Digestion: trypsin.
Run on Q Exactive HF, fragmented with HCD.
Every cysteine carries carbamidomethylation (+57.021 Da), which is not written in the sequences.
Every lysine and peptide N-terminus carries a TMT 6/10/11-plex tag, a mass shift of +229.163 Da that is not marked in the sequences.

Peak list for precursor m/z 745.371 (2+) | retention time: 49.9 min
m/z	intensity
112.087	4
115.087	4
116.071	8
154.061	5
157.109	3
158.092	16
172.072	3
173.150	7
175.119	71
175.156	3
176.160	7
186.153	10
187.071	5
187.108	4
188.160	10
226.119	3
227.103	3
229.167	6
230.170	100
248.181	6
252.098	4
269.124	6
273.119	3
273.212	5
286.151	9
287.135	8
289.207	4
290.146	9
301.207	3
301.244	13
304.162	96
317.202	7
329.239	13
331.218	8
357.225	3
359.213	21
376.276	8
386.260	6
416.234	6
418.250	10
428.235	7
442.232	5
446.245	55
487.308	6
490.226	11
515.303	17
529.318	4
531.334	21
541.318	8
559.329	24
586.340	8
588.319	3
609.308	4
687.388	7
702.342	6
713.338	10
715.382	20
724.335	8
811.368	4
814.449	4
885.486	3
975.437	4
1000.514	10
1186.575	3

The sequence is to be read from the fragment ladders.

The 2+ precursor at m/z 745.371 corresponds to a neutral mass of 1488.727 Da.

y fragments, read from the C-terminus, starting with one water and one proton (19.018):
y1 175.119: +156.101 = R
y2 304.162: +129.043 = E
y(n) 490.226: +186.064 = tentatively W, or A + D, or E + G, order unknown
y(n) 975.437: +485.211 = a gap (residues unknown)
Whole peptide (MH+) minus the last y ion: 514.30 = tentatively E + R, or V + W, after taking off the terminal +229.16, order unknown

b-ion ladder, read starting at the N-terminus, from a single proton (1.007):
b1 329.239: +328.232 = V with the terminal +229.16
b2 386.260: +57.021 = G
b3 515.303: +129.043 = E
b4 586.340: +71.037 = A
b5 715.382: +129.042 = E
b6 814.449: +99.067 = V
b7 885.486: +71.037 = A
b8 1000.514: +115.028 = D
b(n) 1186.575: +186.061 = tentatively W, or A + D, or E + G, order unknown
Remainder from the last b ion to MH+ minus water: 285.15 = tentatively E + R, or V + W, order unknown

Result: VGEAEVAD[186.061 Da]ER, incomplete where a mass is shown.

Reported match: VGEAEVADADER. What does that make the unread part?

AD accounts for the 186.061 gap (calc. 186.064).
The whole peptide comes to 1488.726 Da, against 1488.727 measured.

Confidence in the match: very strong, 99%
Identified fragments: 112.087 (imm. R-NH3) | 157.109 (y1-H2O) | 158.092 (y1-NH3) | 175.119 (y1) | 187.071 (int(GE)) | 230.170 (intact tag) | 286.151 (y2-H2O) | 287.135 (y2-NH3) | 301.244 (a1) | 304.162 (y2) | 329.239 (b1) | 386.260 (b2) | 487.308 (a3) | 490.226 (y4) | 515.303 (b3) | 586.340 (b4) | 687.388 (a5) | 715.382 (b5) | 814.449 (b6) | 885.486 (b7) | 975.437 (y9) | 1000.514 (b8) | 1186.575 (b10)